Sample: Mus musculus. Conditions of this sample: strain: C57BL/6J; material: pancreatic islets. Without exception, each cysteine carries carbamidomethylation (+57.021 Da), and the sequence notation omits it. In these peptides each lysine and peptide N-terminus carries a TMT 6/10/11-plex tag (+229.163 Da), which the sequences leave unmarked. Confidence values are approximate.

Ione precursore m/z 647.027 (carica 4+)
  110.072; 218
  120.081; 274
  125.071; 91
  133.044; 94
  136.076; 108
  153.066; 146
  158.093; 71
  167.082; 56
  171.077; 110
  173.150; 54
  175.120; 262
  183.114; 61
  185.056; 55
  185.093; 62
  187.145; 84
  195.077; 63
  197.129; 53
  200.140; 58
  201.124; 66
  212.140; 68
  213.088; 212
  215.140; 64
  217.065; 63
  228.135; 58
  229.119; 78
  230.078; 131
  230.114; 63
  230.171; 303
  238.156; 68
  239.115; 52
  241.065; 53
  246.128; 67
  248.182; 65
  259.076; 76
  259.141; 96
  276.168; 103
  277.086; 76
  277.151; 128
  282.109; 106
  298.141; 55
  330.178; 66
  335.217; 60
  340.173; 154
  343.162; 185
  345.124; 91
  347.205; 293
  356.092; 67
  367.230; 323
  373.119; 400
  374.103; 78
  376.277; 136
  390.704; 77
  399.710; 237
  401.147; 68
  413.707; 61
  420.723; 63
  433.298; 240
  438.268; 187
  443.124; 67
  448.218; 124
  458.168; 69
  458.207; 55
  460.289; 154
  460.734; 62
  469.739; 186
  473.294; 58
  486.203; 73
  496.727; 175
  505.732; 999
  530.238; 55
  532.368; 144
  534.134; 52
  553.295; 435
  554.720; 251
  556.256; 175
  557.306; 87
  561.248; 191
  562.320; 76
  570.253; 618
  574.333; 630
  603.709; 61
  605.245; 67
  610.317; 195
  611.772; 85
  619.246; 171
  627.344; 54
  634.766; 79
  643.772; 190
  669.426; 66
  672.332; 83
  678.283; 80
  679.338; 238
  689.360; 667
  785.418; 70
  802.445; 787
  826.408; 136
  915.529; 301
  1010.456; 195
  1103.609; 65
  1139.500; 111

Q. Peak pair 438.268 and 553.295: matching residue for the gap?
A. Here the gap is 115.027, a match for aspartate (D) with its residue mass of 115.027.

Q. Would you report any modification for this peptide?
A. Yes. Modification(s): phosphorylation on S5, phosphorylation on S7 and oxidation on M10.

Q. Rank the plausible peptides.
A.
1. HADGS[+79.9663]FS[+79.9663]DEM[+15.9949]STILDNLATR (high)

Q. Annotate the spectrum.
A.
110.07	imm(H)
120.08	imm(F)
158.09	y1-NH3
175.12	y1
187.15	internal TI-CO
197.13	internal TI-H2O
200.14	internal NL-CO
201.12	internal LD-CO
215.14	internal TI
228.14	internal NL
229.12	internal LD
230.08	internal DN
230.17	intact tag
259.08	internal EM[+15.9949]-H2O
259.14	y2-NH3
276.17	y2
277.09	internal EM[+15.9949]
277.15	b3++
330.18	y3-NH3
340.17	b5-H3PO4++
343.16	internal LDN
347.21	y3
367.23	b1
413.71	b6-H3PO4++
438.27	b2
460.29	y4
553.30	b3
554.72	b8-H3PO4++
557.31	y5-NH3
574.33	y5
603.71	b8++
610.32	b4
619.25	b9-H3PO4++
672.33	y6-NH3
679.34	b5-H3PO4
689.36	y6
785.42	y7-NH3
802.45	y7
826.41	b6-H3PO4
915.53	y8
1103.61	y10

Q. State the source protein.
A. Pro-glucagon (Gcg, P55095), residues 146 to 165.